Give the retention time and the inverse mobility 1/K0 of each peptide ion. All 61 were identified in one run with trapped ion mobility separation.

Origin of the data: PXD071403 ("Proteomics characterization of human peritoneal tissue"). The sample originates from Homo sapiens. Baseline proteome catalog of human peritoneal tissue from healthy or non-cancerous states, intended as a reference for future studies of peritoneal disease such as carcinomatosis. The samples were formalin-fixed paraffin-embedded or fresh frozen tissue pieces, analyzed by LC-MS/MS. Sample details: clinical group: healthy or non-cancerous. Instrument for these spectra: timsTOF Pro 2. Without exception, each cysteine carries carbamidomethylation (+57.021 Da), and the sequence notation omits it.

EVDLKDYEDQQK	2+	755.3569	10.0	0.978
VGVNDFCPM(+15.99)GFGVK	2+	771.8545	28.1	1.001
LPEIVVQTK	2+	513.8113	19.5	0.832
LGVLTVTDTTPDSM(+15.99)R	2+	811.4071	22.4	1.037
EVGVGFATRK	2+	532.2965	9.7	0.857
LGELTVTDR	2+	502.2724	14.7	0.814
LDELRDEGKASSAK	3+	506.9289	6.0	0.787
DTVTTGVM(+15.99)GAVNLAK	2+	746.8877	22.3	1.088
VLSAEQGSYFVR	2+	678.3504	20.6	0.953
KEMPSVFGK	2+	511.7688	12.8	0.784
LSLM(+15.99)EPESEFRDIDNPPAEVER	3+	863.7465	28.3	0.948
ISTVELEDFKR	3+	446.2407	40.6	0.747
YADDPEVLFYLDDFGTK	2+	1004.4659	39.6	1.138
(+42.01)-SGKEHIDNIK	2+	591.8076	33.2	0.897
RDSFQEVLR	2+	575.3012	14.3	0.872
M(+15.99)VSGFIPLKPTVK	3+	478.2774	41.8	0.803
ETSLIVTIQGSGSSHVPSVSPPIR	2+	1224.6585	41.8	1.400
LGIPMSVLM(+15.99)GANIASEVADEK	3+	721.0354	38.0	0.957
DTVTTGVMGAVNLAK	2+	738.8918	28.3	1.046
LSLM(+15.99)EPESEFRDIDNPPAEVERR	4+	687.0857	42.0	0.915
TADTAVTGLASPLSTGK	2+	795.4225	22.8	1.015
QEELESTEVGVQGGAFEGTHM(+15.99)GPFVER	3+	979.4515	25.6	1.154
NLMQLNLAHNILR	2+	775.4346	42.3	1.088
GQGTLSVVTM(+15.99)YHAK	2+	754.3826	14.7	1.040
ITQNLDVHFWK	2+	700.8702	42.0	1.013
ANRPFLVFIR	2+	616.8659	42.3	0.921
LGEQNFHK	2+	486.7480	6.3	0.805
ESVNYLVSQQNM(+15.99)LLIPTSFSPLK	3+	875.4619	38.2	0.978
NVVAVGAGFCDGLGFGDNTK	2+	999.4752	31.4	1.121
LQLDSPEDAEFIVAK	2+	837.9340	30.5	1.082
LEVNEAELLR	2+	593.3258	25.6	0.878
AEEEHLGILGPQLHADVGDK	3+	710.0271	42.1	0.910
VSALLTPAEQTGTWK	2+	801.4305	25.5	1.034
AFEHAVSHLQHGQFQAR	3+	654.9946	13.2	0.878
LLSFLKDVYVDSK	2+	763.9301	36.0	1.065
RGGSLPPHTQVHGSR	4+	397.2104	5.0	0.762
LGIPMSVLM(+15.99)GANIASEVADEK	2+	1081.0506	37.7	1.204
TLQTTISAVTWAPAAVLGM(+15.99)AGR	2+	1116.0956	42.0	1.244
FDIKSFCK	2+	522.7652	17.1	0.829
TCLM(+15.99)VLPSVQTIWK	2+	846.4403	35.0	1.062
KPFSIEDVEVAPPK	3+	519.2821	39.9	0.841
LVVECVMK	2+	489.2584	17.9	0.778
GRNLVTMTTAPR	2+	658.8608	11.3	0.948
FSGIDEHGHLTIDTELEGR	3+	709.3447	24.8	0.892
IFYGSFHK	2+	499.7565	13.9	0.831
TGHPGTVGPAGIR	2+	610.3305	8.1	0.882
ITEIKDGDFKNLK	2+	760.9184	13.2	1.023
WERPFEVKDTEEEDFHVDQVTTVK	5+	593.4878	26.0	0.906
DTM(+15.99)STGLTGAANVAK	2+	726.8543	12.4	0.973
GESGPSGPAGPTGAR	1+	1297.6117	6.0	1.549
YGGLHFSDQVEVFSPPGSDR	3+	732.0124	41.5	0.898
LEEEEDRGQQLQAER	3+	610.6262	8.3	0.792
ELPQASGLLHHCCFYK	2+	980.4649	23.4	1.150
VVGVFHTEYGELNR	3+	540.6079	41.3	0.808
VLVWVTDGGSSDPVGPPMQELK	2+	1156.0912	34.1	1.217
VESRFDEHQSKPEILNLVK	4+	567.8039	42.3	0.839
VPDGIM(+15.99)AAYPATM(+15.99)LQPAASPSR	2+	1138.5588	24.0	1.213
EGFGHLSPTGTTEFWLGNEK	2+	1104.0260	42.0	1.202
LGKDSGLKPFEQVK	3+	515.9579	14.8	0.831
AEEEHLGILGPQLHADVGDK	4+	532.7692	23.0	0.814
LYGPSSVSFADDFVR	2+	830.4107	33.4	1.047